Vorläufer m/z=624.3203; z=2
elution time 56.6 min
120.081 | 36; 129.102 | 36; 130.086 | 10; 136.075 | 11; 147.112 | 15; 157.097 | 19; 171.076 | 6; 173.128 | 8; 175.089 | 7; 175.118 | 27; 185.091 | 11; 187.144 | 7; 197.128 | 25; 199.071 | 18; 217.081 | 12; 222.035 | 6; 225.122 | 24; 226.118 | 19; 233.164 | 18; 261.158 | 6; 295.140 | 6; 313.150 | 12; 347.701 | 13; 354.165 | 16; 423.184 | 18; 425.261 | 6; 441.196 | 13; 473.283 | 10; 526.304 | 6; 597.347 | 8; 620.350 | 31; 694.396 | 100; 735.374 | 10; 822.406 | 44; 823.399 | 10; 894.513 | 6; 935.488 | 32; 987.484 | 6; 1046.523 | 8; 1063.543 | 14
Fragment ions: 175.118 [y1]; 473.283 [y4]; 620.350 [y5]; 735.374 [y6]; 822.406 [y7]; 935.488 [y8]; 1063.543 [y9]; 185.091 [b2]; 313.150 [b3]; 1046.523 [y9-NH3]; 295.140 [b3-H2O]; 157.097 [a2]; 120.081 [Imm-F]
ID: SPQLSDFGLQR
Conf.: almost certain
Modified residues: none | Formula: C54H86N16O18 | Monoisotopic mass: 1246.6306 Da | Mass error: -3.6 ppm | Intensity explained: 38% | Cleavages seen: 7 of 10 | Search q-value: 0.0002 | Protein match: SKA complex subunit 3 (Ska3, Q8C263) | Residues: 154-164 | Species: Mus musculus | Measured neutral mass: 1246.626 Da | Residues the ladder does not order: S1-P2, G8-Q10

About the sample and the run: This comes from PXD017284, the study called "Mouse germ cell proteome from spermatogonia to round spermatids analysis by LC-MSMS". Organism: Mus musculus. Conditions of this sample: material: male germ cells; fraction: fraction 3. The digest was prepared with trypsin. For these measurements the instrument was Q Exactive HF and fragmentation was done by HCD.